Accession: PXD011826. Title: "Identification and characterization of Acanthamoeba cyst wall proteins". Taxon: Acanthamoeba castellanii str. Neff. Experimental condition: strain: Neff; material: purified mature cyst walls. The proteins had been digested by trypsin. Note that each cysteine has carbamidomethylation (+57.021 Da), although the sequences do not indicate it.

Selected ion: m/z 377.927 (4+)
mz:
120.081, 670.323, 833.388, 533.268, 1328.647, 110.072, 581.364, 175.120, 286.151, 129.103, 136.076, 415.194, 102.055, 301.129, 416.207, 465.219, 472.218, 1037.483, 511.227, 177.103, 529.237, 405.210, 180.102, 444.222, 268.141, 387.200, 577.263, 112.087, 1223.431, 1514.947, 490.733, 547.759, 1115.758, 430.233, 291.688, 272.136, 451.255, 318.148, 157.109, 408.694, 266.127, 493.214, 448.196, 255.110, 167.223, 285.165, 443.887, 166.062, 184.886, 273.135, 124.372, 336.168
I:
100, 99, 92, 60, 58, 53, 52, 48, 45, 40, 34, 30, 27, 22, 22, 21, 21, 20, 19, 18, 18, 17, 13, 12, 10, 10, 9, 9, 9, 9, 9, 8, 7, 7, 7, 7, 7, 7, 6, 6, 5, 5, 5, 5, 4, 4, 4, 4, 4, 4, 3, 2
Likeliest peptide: REEGGFYHQTER 99%
Mods: none
Explained intensity: 70%
Bond coverage: 9 of 11
From protein: Hsp20/alpha crystallin superfamily protein (ACA1_323370, L8H320)
Taxon: Acanthamoeba castellanii
Residues the ladder does not order: R1-E2, T10-E11
Peak assignments: 120.08 is immonium F, 670.32 is y5, 833.39 is y6, 533.27 is y4, 110.07 is immonium H, 175.12 is y1, 286.15 is b2, 136.08 is immonium Y, 415.19 is b3, 102.06 is immonium E, 301.13 is internal YH, 472.22 is b4, 1037.48 is y8, 511.23 is b5-H2O, 529.24 is b5, 405.21 is y3, 444.22 is a4, 268.14 is b2-H2O, 387.20 is a3, 112.09 is immonium R-NH3, 490.73 is y7++, 547.76 is y9++, 157.11 is y1-H2O, 266.13 is internal HQ, 448.20 is internal FYH, 273.14 is internal YH-CO